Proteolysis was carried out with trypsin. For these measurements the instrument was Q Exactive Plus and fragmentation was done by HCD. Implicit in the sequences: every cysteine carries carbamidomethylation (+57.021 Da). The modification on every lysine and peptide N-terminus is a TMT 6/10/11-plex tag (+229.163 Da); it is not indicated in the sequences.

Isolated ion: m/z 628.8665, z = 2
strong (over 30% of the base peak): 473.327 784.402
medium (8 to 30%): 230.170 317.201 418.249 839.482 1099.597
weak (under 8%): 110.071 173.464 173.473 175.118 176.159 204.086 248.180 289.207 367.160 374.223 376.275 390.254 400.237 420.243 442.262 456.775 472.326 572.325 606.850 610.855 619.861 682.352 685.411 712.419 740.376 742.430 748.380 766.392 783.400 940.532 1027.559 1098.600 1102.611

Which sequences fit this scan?
1. STPGPDPK, high, 99%

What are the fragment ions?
{"y_2": 473.327, "b_6": 784.402, "b_2": 418.249, "y_6": 839.482, "tag ion": 230.170, "b_1": 317.201, "a_2": 390.254, "p-H2O++": 619.861, "y_1": 376.275, "b_4": 572.325, "y_7": 940.532, "y_6++": 420.243, "y_4": 685.411, "int. PGPD": 367.160, "b_2-H2O": 400.237, "b_6-H2O": 766.392, "y_5": 742.430, "a_1": 289.207}